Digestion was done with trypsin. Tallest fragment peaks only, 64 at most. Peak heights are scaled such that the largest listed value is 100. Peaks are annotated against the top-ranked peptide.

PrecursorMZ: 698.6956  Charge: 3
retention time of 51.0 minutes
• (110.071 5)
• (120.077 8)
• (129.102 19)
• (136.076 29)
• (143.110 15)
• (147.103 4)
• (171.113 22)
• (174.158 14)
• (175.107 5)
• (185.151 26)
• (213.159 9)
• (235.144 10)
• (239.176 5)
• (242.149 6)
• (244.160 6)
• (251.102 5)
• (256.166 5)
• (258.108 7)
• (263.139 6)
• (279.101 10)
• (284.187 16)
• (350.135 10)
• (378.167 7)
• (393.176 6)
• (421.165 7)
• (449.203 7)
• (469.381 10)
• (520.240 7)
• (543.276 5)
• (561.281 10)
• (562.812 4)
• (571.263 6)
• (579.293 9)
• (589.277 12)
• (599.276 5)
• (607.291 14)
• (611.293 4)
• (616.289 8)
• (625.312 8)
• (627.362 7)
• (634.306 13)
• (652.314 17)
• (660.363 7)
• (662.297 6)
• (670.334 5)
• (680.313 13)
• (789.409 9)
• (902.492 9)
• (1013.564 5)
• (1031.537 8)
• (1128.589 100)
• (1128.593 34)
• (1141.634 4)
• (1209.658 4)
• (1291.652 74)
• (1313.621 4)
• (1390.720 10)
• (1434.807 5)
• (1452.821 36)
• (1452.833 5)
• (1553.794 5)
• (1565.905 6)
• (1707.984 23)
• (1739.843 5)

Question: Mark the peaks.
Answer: y5+ at 660.363, y6+ +E at 789.409, y7+ +I at 902.492, y8+ +E at 1031.537, y9+ +P at 1128.589, y10+ +Y at 1291.652, y11+ +V at 1390.720, y12+ +Y at 1553.794, y14+ +AD at 1739.843, b2+ +VA at 171.113, internal AIA at 256.166, internal AAD at 258.108, internal ADY at 350.135, internal DYV at 378.167, internal ADYV at 449.203, immonium Y at 136.076

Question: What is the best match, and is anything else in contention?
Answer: VAIAADYVYPEIEELKDR
Confidence in the match: 0.99

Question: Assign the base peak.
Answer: The ion observed at m/z 1128.589 is y9+. It represents the last 9 residues (PEIEELKDR), charge 1+.

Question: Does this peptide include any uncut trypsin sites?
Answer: Missed cleavages: 1; C-terminal to K16.

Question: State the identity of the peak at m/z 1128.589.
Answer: mz=1128.589; ion=y9+; description=the last 9 residues (PEIEELKDR), charge 1+